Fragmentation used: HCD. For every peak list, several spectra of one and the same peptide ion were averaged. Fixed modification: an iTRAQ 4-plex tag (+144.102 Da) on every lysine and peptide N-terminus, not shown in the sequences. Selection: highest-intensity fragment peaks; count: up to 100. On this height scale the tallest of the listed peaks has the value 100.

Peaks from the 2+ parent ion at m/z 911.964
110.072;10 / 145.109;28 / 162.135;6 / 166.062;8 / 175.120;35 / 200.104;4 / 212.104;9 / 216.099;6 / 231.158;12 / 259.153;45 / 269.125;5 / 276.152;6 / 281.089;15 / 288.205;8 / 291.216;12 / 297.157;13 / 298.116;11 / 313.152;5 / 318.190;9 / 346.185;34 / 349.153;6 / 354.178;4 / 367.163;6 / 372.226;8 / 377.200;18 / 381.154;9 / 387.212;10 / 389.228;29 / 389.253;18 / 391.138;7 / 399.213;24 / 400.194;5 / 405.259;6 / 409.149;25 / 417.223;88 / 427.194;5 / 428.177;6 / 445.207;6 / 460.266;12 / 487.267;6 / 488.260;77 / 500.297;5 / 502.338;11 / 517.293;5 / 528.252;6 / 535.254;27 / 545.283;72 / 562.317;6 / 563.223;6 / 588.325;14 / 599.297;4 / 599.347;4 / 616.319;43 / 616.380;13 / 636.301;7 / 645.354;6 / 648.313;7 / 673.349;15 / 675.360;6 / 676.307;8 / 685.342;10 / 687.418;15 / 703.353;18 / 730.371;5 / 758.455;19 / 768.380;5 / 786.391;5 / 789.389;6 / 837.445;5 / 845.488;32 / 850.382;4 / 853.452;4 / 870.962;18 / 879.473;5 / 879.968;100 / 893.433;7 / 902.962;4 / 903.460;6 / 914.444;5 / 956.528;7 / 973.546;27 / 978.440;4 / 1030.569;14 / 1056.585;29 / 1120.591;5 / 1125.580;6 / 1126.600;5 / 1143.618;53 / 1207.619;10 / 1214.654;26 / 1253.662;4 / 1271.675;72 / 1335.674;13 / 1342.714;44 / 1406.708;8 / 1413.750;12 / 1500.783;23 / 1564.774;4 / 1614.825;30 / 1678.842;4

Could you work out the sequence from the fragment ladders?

Neutral mass 1821.913 Da (precursor m/z 911.964, 2+).

y-ion series, C-terminus onward, starting at 19.018 (water plus a proton):
y1 175.120: +156.102 = R
y2 288.205: +113.085 = L/I
y3 389.253: +101.048 = T
y4 502.338: +113.085 = L/I
y5 616.380: +114.042 = N
y6 687.418: +71.038 = A
y7 758.455: +71.037 = A
y8 845.488: +87.033 = S
y9 973.546: +128.058 = Q
y10 1120.591: +147.045 = M(+15.99)
y11 1207.619: +87.028 = S
y? 1335.674: +128.055 = tentatively Q, or A + G, order unknown
y? 1406.708: +71.034 = A
y? 1564.774: +158.066 = tentatively A + S, or G + T, order unknown
What is left from the last y ion to MH+: 258.15 = N with the terminal +144.10

b series read N-terminus first; origin at a proton (1.007):
b1 259.153: +258.146 = N with the terminal +144.10
b2 346.185: +87.032 = S
b3 417.223: +71.038 = A
b4 488.260: +71.037 = A
b5 545.283: +57.023 = G
b6 616.319: +71.036 = A
b7 703.353: +87.034 = S
b8 850.382: +147.029 = M(+15.99)
b9 978.440: +128.058 = Q

Match = NSAAGASM[Oxidation]QSAANITLR, mass (calc.) = 1821.912 Da. These steps cannot tell L from I.

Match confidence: confident, 99%
Assignments: {"p-CH4SO++": 879.968, "b3": 417.223, "b4": 488.260, "b5": 545.283, "y13-CH4SO": 1271.675, "y11-CH4SO": 1143.618, "b1": 259.153, "y14-CH4SO": 1342.714, "b6": 616.319, "y1": 175.120, "b2": 346.185, "y8": 845.488, "a3": 389.228, "y10-CH4SO": 1056.585, "cleaved tag": 145.109, "y9": 973.546, "y12-CH4SO": 1214.654, "b3-H2O": 399.213, "y16-CH4SO": 1500.783, "y7": 758.455, "b7": 703.353, "y3": 389.253, "y6": 687.418, "a6": 588.325, "y13": 1335.674, "y5": 616.380, "a1": 231.158, "y15-CH4SO": 1413.750, "a4": 460.266, "y4": 502.338, "y11": 1207.619, "b7-H2O": 685.342, "a2": 318.190, "y2": 288.205, "y3-NH3": 372.226, "y14": 1406.708, "y9-NH3": 956.528, "p-NH3++": 903.460, "b5-NH3": 528.252, "int. QS": 216.099, "a7": 675.360, "y10": 1120.591, "a5": 517.293, "b3-NH3": 400.194, "y15-H2O++": 730.371, "b9-CH4SO": 914.444, "b8-CH4SO": 786.391, "y5-NH3": 599.347, "b6-NH3": 599.297, "p-H2O++": 902.962, "int. AAG": 200.104, "b9": 978.440, "b8": 850.382, "y16": 1564.774}